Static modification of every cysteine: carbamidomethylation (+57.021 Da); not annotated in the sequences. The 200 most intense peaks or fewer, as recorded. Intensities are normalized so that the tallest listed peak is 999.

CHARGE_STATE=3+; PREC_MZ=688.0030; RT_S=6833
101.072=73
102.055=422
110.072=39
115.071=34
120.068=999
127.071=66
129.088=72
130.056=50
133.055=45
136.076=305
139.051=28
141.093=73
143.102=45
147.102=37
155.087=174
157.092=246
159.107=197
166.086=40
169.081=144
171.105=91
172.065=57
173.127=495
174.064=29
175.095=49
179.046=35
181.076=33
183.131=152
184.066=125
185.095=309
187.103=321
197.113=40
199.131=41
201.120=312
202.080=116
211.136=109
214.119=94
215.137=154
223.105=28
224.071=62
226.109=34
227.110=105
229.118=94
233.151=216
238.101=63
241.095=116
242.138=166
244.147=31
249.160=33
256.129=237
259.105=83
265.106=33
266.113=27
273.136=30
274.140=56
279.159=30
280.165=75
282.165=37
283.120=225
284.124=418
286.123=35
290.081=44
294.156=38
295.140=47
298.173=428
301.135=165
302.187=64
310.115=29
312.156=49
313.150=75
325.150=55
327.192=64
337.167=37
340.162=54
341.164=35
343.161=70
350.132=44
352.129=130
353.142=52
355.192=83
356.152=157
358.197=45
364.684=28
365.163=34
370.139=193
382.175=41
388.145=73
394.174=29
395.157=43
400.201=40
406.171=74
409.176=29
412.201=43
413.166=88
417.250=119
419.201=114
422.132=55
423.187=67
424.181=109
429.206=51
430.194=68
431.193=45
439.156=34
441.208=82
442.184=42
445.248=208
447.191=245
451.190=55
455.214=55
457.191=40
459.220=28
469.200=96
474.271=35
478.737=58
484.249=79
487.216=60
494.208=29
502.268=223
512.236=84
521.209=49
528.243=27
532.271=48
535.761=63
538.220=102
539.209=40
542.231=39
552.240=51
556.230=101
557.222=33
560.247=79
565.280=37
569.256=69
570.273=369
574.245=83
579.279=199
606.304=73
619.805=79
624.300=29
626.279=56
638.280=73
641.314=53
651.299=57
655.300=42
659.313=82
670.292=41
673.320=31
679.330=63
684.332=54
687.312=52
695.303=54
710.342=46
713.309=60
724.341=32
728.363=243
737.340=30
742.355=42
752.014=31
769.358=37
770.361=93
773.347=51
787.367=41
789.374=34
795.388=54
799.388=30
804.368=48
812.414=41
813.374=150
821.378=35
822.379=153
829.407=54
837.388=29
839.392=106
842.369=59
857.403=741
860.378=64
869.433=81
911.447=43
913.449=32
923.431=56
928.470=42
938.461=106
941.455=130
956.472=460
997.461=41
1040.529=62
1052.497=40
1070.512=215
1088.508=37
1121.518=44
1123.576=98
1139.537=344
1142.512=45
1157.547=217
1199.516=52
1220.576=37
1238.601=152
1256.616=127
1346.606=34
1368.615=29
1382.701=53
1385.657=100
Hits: {"SPIFGPEEVNSVEGNSVSIT": "99%"}
PTMs: none; Elemental formula: C89H140N22O34; Precursor error: -1.5 ppm; Share of listed intensity explained: 34%; Cleavages seen: 12 of 19; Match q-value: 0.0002; Protein match: Polymeric immunoglobulin receptor (PIGR, P01833); Location: 20-39; Taxon: Homo sapiens; Peptide ends: one end was not made by the enzyme; Residues whose order the peaks leave open: S1-P2, P6-E7, G14-S18, I19-T20
Fragment assignments: [(233.151, "y2"), (185.095, "b2"), (298.173, "b3"), (445.248, "b4"), (502.268, "b5"), (728.363, "b7"), (857.403, "b8"), (956.472, "b9"), (1070.512, "b10"), (1157.547, "b11"), (1256.616, "b12"), (1385.657, "b13"), (102.055, "y1-H2O"), (215.137, "y2-H2O"), (789.374, "y8-NH3"), (1088.508, "y11-H2O"), (280.165, "b3-H2O"), (484.249, "b5-H2O"), (710.342, "b7-H2O"), (839.392, "b8-H2O"), (938.461, "b9-H2O"), (1052.497, "b10-H2O"), (1139.537, "b11-H2O"), (1238.601, "b12-H2O"), (1368.615, "b13-NH3"), (417.250, "a4"), (474.271, "a5"), (829.407, "a8"), (241.095, "int. GNS-H2O"), (256.129, "int. SVS-H2O"), (259.105, "int. GNS"), (266.113, "int. GPE-H2O"), (274.140, "int. SVS"), (284.124, "int. GPE"), (325.150, "int. EVN-H2O"), (343.161, "int. EVN"), (388.145, "int. EGNS"), (413.166, "int. GPEE"), (430.194, "int. EVNS"), (431.193, "int. FGPE"), (455.214, "int. PEEV"), (569.256, "int. PEEVN")]

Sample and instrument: The sample was obtained from Homo sapiens. Conditions of this sample: material: saliva. Enzymatic digestion was performed using trypsin. Tandem mass spectra were obtained on Q Exactive.